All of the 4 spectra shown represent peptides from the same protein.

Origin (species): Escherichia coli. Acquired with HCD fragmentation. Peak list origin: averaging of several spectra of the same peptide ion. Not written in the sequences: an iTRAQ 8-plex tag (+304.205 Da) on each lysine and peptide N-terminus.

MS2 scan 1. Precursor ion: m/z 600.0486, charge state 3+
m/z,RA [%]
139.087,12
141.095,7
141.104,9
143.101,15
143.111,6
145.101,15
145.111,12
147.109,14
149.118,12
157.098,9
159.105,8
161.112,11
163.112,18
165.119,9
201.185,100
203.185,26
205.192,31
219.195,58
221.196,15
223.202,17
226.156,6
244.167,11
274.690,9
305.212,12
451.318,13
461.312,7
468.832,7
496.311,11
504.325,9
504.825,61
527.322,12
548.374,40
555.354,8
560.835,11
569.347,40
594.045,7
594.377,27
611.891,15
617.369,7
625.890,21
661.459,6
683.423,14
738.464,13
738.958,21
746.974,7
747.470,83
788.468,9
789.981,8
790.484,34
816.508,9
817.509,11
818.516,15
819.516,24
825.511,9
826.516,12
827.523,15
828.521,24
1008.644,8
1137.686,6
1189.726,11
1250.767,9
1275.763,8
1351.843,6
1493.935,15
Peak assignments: 451.318 [y1 +K]; 548.374 [y2 +P]; 274.690 [y2++]; 661.459 [y3 +L]; 461.312 [b1 +R]; 1008.644 [b3 +KD]; 504.825 [b3++]; 1137.686 [b4 +E]; 569.347 [b4++]; 1250.767 [b5 +L]; 625.890 [b5++]; 496.311 [b3-NH3++]; 560.835 [b4-NH3++]; 617.369 [b5-NH3++]; 594.045 [prec-H2O+++]; 594.377 [prec-NH3+++]; 305.212 [tag ion]
Best candidate: RKDELPK
Estimated confidence: 0.98

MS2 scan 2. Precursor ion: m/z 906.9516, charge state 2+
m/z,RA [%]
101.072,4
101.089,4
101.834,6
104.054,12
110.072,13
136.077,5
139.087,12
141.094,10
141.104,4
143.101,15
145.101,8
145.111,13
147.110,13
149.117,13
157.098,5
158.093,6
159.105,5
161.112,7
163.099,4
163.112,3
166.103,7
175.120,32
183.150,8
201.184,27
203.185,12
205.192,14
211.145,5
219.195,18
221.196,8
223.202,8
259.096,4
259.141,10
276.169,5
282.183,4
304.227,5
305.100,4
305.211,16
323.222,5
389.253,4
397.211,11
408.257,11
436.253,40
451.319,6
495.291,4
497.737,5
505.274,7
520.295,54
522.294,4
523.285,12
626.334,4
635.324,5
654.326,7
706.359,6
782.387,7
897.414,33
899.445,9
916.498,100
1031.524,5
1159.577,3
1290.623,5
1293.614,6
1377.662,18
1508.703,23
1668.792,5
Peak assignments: 175.120 [y1 +R]; 276.169 [y2 +T]; 389.253 [y3 +L]; 520.295 [y4 +M]; 635.324 [y5 +D]; 706.359 [y6 +A]; 916.498 [y8 +PI]; 1031.524 [y9 +D]; 1159.577 [y10 +Q]; 1290.623 [y11 +M]; 1377.662 [y12 +S]; 436.253 [b1 +M]; 523.285 [b2 +S]; 654.326 [b3 +M]; 782.387 [b4 +Q]; 897.414 [b5 +D]; 1293.614 [b9]; 158.093 [y1-NH3]; 259.141 [y2-NH3]; 505.274 [b2-H2O]; 408.257 [a1]; 495.291 [a2]; 626.334 [a3]; 183.150 [internal PI-CO]; 211.145 [internal PI]; 282.183 [internal PIA]; 397.211 [internal DPIA]; 101.072 [imm Q]; 104.054 [imm M]; 305.211 [tag ion]
Best candidate: MSMQDPIADMLTR
Estimated confidence: 0.99

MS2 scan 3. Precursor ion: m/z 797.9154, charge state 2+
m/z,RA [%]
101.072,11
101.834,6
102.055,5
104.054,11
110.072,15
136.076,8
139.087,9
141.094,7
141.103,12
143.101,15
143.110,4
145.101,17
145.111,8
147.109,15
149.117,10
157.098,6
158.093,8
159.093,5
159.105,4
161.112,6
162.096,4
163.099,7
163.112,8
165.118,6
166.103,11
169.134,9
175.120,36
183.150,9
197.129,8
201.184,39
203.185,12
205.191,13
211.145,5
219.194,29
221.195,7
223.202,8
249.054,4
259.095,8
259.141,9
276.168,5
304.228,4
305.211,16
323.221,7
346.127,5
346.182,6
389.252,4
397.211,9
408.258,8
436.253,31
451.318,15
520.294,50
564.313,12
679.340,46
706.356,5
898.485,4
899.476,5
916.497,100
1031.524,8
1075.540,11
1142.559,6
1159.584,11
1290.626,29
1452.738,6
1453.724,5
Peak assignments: 175.120 [y1 +R]; 276.168 [y2 +T]; 389.252 [y3 +L]; 520.294 [y4 +M]; 706.356 [y6 +AD]; 916.497 [y8 +PI]; 1031.524 [y9 +D]; 1159.584 [y10 +Q]; 436.253 [b1 +M]; 564.313 [b2 +Q]; 679.340 [b3 +D]; 1075.540 [b7]; 158.093 [y1-NH3]; 259.141 [y2-NH3]; 898.485 [y8-H2O]; 899.476 [y8-NH3]; 1142.559 [y10-NH3]; 408.258 [a1]; 183.150 [internal PI-CO]; 211.145 [internal PI]; 346.182 [internal MLT]; 397.211 [internal DPIA]; 101.072 [imm Q]; 104.054 [imm M]; 305.211 [tag ion]
Best candidate: MQDPIADMLTR
Estimated confidence: 0.99

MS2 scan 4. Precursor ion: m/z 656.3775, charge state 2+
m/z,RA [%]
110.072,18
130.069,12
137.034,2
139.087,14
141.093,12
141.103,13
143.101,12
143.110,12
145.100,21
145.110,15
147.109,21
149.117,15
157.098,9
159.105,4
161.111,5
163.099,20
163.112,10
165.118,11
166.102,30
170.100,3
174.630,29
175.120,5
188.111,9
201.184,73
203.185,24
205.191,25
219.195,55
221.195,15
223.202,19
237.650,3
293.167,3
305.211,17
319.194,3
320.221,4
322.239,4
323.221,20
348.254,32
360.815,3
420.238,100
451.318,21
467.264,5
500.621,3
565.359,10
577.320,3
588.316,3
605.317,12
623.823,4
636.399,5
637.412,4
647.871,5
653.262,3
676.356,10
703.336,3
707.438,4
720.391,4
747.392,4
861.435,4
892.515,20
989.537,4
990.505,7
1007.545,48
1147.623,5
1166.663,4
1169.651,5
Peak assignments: 451.318 [y1 +K]; 565.359 [y2 +N]; 636.399 [y3 +A]; 707.438 [y4 +A]; 892.515 [y6 +GQ]; 420.238 [b1 +N[Deamidated]]; 605.317 [b3 +GQ]; 676.356 [b4 +A]; 747.392 [b5 +A]; 861.435 [b6 +N]; 577.320 [a3]; 305.211 [tag ion]; 637.412 [y3 isotope]
Best candidate: N[Deamidated]GQAANK
Estimated confidence: 0.99

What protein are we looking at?
Small ribosomal subunit protein uS8 (rpsH, P0A7W7).

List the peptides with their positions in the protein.
MSMQDPIADMLTR (1-13), MQDPIADMLTR (3-13), NGQAANK (16-22), RKDELPK (88-94).

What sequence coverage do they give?
A total of 27 of 130 residues (21%).